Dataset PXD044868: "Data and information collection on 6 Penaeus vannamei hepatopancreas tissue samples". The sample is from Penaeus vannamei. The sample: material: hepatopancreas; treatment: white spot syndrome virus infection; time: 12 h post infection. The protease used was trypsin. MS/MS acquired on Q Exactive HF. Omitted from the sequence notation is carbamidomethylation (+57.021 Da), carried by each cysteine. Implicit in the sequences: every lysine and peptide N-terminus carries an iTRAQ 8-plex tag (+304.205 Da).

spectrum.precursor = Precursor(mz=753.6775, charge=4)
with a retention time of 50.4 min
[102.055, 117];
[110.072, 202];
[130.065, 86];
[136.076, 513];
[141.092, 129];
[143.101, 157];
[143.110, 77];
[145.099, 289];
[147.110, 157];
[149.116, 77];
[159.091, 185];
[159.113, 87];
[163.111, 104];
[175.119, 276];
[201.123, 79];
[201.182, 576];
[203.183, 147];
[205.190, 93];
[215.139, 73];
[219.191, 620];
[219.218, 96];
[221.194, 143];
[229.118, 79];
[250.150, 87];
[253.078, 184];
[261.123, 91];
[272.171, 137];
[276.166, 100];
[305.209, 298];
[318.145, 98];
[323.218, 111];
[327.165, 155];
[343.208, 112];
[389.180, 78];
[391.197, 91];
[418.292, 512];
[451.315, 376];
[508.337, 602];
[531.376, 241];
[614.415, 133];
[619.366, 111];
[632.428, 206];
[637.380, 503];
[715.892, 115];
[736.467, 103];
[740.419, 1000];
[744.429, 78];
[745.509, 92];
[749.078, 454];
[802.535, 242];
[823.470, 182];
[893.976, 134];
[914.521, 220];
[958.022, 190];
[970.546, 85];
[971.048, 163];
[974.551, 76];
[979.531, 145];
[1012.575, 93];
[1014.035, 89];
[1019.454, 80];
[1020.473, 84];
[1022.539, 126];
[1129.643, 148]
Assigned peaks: 451.32 (y1 +K); 508.34 (y2 +G); 637.38 (y3 +E); 823.47 (y5 +SV); 970.55 (y6 +F); 418.29 (b1 +I); 531.38 (b2 +I); 632.43 (b3 +T); 745.51 (b4 +I); 802.54 (b5 +G); 914.52 (b11²⁺); 971.05 (b12²⁺ +I); 619.37 (y3-H2O); 614.42 (b3-H2O); 1012.58 (b13-H2O²⁺); 1129.64 (b15-H2O²⁺); 391.20 (IGYG internal); 102.06 (imm. E); 136.08 (imm. Y); 305.21 (whole tag)
Candidate: IITIGYGEDKEITFSVEGK
Est. probability: 0.99
Elemental formula: C116[13C]21H223N30[15N]3O41
Backbone bonds with an ion: 12 of 18
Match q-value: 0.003
Precursor neutral mass: 3010.681 Da